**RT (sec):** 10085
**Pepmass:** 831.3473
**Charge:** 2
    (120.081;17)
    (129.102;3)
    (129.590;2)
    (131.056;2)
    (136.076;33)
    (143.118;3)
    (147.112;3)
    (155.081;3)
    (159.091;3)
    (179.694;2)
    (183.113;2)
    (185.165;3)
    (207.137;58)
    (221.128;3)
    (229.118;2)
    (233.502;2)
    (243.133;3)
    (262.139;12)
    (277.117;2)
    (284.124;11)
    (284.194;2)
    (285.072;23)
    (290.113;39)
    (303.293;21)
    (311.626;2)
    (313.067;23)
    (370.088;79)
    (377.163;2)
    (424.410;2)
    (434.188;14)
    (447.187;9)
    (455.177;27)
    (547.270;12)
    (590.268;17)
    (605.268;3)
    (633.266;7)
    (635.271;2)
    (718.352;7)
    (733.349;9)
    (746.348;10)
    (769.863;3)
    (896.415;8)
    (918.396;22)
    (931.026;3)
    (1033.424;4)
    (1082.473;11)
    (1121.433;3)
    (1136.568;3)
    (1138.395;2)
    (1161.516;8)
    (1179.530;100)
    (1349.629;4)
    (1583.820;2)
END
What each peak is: 147.112 (y1) | 262.139 (y2) | 377.163 (y3) | 434.188 (y4) | 547.270 (y5) | 733.349 (y6) | 896.415 (y7) | 1082.473 (y9) | 1179.530 (y10) | 590.268 (y10^2) | 1349.629 (y12) | 313.067 (b2) | 370.088 (b3) | 129.102 (y1-18) | 1161.516 (y10-18) | 285.072 (a2) | 155.081 (int PG) | 284.124 (int PGE) | 447.187 (int PGEY) | 633.266 (int PGEYW) | 746.348 (int PGEYWL) | 136.076 (Imm-Y) | 159.091 (Imm-W)
Possible identities:
1) YC(mmts)GLPGEYWLGN(deam)DK: 90%
Elemental formula: C75H104N16O23S2
Calculated monoisotopic mass: 1660.6902 Da
Precursor error: -6.1 ppm
Matched intensity: 62%
From protein: Fibrinogen beta chain (Fgb, Q8K0E8)
Protein positions: 305-318

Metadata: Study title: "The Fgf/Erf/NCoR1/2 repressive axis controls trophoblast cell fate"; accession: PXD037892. The biological source of the sample is Mus musculus. Conditions of this sample: strain: TSGFP trophoblast stem cell line; material: trophoblast stem cells; genotype: Tbl1x-3xFlag overexpression; treatment: PD0325901; dose: 3 µM; extract: anti-FLAG co-immunoprecipitation of nuclear extract, on-bead digest; method: Q Exactive HF. Cleavage enzyme: trypsin. Precursor fragmentation: HCD.